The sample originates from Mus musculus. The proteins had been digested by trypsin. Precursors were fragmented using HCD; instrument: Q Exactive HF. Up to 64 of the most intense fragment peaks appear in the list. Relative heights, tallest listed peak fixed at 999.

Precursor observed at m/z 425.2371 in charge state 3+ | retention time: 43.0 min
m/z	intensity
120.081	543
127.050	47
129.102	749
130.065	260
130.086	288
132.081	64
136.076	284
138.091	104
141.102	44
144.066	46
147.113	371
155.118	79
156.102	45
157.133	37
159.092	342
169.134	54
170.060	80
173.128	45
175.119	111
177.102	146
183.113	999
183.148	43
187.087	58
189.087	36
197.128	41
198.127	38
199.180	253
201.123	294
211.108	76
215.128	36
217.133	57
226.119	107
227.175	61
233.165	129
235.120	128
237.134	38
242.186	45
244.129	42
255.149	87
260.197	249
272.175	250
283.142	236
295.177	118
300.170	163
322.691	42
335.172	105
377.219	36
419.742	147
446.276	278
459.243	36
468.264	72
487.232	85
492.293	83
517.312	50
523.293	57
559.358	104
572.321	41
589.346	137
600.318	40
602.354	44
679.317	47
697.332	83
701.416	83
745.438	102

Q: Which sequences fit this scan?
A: EVGDKWIWLK
Confidence in the match: 0.99

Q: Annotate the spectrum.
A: 147.113 [y1], 260.197 [y2], 446.276 [y3], 559.358 [y4], 745.438 [y5], 523.293 [y8++], 129.102 [y1-H2O], 130.086 [y1-NH3], 242.186 [y2-H2O], 215.128 [y3-NH3++], 211.108 [b2-H2O], 697.332 [b6-H2O], 201.123 [a2], 487.232 [int. GDKW], 159.092 [immonium W]

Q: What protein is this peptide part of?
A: NADH dehydrogenase [ubiquinone] 1 alpha subcomplex subunit 10, mitochondrial (Ndufa10, Q99LC3), residues 346 to 355.

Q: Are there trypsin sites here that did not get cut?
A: The number of missed sites is 1: after K5.